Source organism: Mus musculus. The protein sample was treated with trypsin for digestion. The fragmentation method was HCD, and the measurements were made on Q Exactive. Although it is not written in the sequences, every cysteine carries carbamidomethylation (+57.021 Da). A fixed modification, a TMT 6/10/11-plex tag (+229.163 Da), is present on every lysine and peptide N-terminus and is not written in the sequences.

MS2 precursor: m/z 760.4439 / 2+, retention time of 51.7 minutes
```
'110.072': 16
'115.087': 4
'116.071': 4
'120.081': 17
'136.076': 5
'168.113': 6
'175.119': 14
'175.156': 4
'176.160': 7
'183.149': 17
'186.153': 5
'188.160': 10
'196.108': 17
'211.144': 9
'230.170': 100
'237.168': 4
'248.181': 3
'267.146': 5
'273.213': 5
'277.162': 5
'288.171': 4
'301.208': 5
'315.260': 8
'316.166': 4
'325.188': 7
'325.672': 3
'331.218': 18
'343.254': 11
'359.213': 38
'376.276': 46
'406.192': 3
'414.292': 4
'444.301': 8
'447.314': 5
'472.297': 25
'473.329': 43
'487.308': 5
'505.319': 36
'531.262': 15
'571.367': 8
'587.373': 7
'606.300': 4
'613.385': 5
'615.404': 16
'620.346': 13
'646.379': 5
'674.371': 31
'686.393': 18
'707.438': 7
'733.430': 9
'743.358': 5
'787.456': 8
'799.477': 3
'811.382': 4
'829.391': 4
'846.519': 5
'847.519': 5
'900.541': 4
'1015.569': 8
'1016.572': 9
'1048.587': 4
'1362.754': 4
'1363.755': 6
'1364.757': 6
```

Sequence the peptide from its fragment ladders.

Precursor neutral mass is 1518.873 Da (m/z 760.4439, charge state 2+).

y series read C-terminus first; origin at water plus a proton (19.018):
y1 376.276: +357.258 = K(+229.16)
y2 505.319: +129.043 = E
y3 620.346: +115.027 = D
y4 733.430: +113.084 = L/I
y5 846.519: +113.089 = L/I
y ion 1048.587: +202.068 = a gap that fits A + M, or D + S (order open)
What remains between the final y ion and the whole peptide (MH+)? 471.29 = a gap that fits E + L/I, after taking off the terminal +229.16 (order open)

From a start of one proton (1.007), the b ions read from the N-terminal end:
b1 359.213: +358.206 = E with the terminal +229.16
b2 472.297: +113.084 = L/I
b ion 674.371: +202.074 = a gap that fits A + M, or D + S (order open)
b ion 787.456: +113.085 = L/I
b ion 900.541: +113.085 = L/I
b ion 1015.569: +115.028 = D
From the end of the b ladder to the whole peptide (MH+, less water): 486.30 = a gap that fits E + K(+229.16) (order open)

So far the sequence reads EL<gap 202.074>LLDEK, with masses in place of the unread parts. L stands for leucine or isoleucine, which have the same mass.

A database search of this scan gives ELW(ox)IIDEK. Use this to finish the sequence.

202.074 Da is W(ox), whose residues add up to 202.074.
Its calculated mass is 1518.870 Da, and the precursor gives 1518.873.

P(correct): 90%
Marked peaks: 230.17 -> intact tag, 376.28 -> y1, 359.21 -> b1, 505.32 -> y2, 674.37 -> b3, 472.30 -> b2, 331.22 -> a1, 620.35 -> y3, 1016.57 -> b6 iso1, 733.43 -> y4, 787.46 -> b4, 1015.57 -> b6, 444.30 -> a2, 487.31 -> y2-18, 847.52 -> y5 iso1, 646.38 -> a3, 846.52 -> y5, 900.54 -> b5, 1048.59 -> y6